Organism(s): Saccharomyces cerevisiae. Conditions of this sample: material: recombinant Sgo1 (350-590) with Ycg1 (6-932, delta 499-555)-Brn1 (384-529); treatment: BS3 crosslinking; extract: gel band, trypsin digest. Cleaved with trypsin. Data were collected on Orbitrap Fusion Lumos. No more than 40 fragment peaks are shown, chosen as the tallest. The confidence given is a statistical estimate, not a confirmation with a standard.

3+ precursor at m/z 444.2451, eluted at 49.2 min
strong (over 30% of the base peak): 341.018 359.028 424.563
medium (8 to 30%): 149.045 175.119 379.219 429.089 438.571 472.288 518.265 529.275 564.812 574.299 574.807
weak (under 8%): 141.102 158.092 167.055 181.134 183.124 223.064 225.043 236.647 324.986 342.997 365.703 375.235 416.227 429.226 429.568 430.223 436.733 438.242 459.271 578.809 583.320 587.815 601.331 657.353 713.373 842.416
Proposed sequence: (+26)-RIYDREPTVR - 85%; alternatively none of these - 15%
Error: -1.4 ppm; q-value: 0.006; Protein's organism: Saccharomyces cerevisiae; Neutral mass: 1329.713 Da; Stretches of unproven order: none
Explained peaks: 175.12 (y1 +R), 375.24 (y3 +TV), 472.29 (y4 +P), 236.65 (y4++), 601.33 (y5 +E), 379.22 (y6++ +R), 436.73 (y7++ +D), 518.27 (y8++ +Y), 574.81 (y9++ +I), 183.12 (b1 +(+26)-R), 459.27 (b3 +IY), 574.30 (b4 +D), 365.70 (b5++ +R), 430.22 (b6++ +E), 529.28 (b8++ +PT), 578.81 (b9++ +V), 158.09 (y1-NH3), 583.32 (y5-H2O), 713.37 (b5-NH3), 842.42 (b6-NH3), 438.24 (precursor-H2O+++), 438.57 (precursor-NH3+++)